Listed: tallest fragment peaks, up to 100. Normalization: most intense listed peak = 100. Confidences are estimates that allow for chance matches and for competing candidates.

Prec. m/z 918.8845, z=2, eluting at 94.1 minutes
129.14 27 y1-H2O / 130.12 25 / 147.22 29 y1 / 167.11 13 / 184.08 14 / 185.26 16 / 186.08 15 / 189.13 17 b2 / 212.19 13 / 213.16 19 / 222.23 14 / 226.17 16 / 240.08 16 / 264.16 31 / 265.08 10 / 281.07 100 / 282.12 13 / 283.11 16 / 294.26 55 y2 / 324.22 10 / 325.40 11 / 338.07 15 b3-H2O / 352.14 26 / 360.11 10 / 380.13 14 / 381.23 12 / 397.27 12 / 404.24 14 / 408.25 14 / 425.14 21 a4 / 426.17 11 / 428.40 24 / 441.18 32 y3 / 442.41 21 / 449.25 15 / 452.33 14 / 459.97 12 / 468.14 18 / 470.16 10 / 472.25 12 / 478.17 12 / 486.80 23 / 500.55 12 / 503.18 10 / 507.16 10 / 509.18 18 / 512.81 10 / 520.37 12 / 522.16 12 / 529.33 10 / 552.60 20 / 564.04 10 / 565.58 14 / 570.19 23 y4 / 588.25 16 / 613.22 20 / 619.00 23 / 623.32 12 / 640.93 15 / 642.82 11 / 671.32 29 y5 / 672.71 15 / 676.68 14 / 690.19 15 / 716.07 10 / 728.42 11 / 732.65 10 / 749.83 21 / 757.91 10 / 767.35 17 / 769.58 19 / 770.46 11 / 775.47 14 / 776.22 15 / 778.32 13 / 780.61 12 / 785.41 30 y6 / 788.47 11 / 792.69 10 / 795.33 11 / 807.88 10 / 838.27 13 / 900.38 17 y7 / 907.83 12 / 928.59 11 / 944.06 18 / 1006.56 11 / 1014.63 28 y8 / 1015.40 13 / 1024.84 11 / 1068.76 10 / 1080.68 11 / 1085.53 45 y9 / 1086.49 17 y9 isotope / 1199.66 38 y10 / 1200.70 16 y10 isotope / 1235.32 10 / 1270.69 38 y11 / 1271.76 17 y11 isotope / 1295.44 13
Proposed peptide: STS[Phospho]PNANANDNTEFFK, probable
PTMs: phosphorylation on S3
Molecular formula: C74H110N21O32P
Calculated mass: 1835.7363 Da
Mass error: +9.9 ppm
Explained intensity: 28%
Protein match: Glycerophosphocholine phosphodiesterase GDE1 (GDE1, Q02979)
Position in protein: 254-269
Species: Saccharomyces cerevisiae
Neutral mass: 1835.754 Da

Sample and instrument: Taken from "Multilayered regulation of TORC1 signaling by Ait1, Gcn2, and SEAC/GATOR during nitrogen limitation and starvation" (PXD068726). Derived from Saccharomyces cerevisiae. Digestion protease: trypsin. The spectra were recorded on Orbitrap Fusion Lumos. Expect fragment mass errors of up to 0.5 m/z.